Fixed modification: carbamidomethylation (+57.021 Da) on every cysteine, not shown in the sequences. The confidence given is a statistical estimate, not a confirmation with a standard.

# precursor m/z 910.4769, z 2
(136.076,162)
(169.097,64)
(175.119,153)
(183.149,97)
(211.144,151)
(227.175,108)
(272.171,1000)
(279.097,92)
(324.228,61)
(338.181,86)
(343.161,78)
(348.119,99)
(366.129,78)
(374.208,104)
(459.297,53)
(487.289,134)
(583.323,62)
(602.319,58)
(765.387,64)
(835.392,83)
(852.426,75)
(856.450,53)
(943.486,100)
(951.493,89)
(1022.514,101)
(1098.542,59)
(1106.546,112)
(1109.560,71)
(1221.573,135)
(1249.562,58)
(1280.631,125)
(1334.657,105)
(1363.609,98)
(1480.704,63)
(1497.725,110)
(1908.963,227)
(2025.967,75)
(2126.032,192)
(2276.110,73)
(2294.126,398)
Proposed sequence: LLLEAGNSAVSDAFIGSR [high]
Modifications: none; Elemental formula: C79H130N22O27; Mass error: -4.6 ppm; Explained intensity: 20%; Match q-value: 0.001; Precursor neutral mass: 1818.939 Da; Residues whose order the peaks leave open: E4-A5, G6-N7, D12-S17
Annotated peaks: y1 at 175.119, b2 at 227.175, y7 at 765.387, y8-NH3 at 835.392, y8 at 852.426, y9 at 951.493, y10 at 1022.514, y11 at 1109.560, y13 at 1280.631, y14-NH3 at 1334.657, y15 at 1480.704

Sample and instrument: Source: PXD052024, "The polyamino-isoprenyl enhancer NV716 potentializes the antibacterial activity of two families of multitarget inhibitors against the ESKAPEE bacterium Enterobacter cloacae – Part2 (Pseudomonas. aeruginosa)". Origin (species): Pseudomonas aeruginosa BWHPSA046. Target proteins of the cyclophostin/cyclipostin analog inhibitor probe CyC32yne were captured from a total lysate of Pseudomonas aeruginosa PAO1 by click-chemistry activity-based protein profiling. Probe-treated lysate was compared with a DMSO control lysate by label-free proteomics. Conditions of this sample: strain: PAO1; material: total cell lysate; extract: streptavidin enrichment of desthiobiotin-clicked proteins. Proteolysis was carried out with trypsin. Spectra were acquired on Q Exactive Plus. The peak lists were processed by MaxQuant, which moves fragments of known charge to their 1+ m/z.